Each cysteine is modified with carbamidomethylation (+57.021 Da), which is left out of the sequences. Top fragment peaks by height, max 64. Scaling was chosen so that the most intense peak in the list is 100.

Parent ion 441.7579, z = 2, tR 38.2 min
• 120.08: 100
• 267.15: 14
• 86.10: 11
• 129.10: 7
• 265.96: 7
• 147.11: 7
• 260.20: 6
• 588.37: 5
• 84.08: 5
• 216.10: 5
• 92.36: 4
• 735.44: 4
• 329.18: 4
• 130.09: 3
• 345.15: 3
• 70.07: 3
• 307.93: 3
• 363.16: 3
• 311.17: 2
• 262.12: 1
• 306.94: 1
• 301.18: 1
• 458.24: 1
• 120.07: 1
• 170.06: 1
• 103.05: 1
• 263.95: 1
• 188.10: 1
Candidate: FFNTLLK (strong, 95%)
Molecular formula: C44H67N9O10
Calculated mass: 881.5011 Da
Measured neutral mass: 881.501 Da
Order taken from the database: N3-L5
Annotation: 147.11 y1; 260.20 y2; 588.37 y5; 735.44 y6; 129.10 y1-H2O; 130.09 y1-NH3; 267.15 a2; 188.10 int. NT-CO; 216.10 int. NT; 262.12 int. FN; 311.17 int. NTL-H2O; 329.18 int. NTL; 345.15 int. FNT-H2O; 363.16 int. FNT; 84.08 imm K-NH3; 86.10 imm L/I; 120.08 imm F

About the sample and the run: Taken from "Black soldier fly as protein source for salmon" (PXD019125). Sample: Salmo salar. Sample details: material: skin mucus; time: 7 weeks of feeding. The peptides come from proteins digested with trypsin. The spectra come from Q Exactive, and fragmentation was by HCD.